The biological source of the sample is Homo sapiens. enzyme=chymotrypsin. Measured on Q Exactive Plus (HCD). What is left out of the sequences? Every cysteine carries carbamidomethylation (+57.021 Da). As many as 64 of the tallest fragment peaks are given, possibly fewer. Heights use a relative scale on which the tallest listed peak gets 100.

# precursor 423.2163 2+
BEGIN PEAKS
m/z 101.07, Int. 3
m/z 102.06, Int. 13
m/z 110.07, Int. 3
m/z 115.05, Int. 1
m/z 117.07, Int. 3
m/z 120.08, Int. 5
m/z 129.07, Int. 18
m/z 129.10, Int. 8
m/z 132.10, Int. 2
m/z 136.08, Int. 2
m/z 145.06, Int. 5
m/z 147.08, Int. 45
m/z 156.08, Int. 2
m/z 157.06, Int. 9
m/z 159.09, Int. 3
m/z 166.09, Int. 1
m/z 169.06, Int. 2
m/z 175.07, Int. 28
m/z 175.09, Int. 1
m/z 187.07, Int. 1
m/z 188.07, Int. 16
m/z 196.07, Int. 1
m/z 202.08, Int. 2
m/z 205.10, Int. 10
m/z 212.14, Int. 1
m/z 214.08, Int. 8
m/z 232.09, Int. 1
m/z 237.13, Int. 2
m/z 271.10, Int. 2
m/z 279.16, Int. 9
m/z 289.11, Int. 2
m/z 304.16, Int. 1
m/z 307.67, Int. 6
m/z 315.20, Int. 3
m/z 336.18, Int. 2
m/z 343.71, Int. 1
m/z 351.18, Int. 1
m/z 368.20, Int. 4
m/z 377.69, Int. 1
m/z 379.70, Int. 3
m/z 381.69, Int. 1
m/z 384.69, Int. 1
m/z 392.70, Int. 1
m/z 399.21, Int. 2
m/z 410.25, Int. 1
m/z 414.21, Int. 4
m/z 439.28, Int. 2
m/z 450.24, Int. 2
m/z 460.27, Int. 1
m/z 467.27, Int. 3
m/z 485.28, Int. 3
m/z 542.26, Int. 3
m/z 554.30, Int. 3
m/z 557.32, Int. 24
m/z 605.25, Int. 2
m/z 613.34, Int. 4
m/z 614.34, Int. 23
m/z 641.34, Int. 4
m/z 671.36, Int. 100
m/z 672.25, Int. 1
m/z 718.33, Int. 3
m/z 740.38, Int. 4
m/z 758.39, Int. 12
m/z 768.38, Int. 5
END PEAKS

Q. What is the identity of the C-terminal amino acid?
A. Tryptophan, W.

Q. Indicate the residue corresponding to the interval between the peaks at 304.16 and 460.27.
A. Difference 156.11, in line with arginine (R) (residue mass 156.10).

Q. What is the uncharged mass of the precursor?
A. A neutral mass of 844.418 Da follows from (m/z − 1.00728) × 2.

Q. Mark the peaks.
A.
y1 +W	205.10
y2 +V	304.16
y3 +R	460.27
y4 +P	557.32
y4^2	279.16
y5 +G	614.34
y5^2	307.67
y6 +G	671.36
y6^2	336.18
y7 +S	758.39
y7^2	379.70
b2 +SS	175.07
b3 +G	232.09
b4 +G	289.11
b6 +PR	542.26
b7 +V	641.34
y7-H2O	740.38
b2-H2O	157.06
b3-H2O	214.08
b4-H2O	271.10
a2	147.08
a7	613.34
p-H2O^2	414.21
int(GG)	115.05
int(SG-CO)	117.07
int(SG)	145.06
int(SGG)	202.08
int(GGPR)	368.20
int(GPRV)	410.25
W immonium	159.09

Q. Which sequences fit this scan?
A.
1) SSGGPRVW [99%]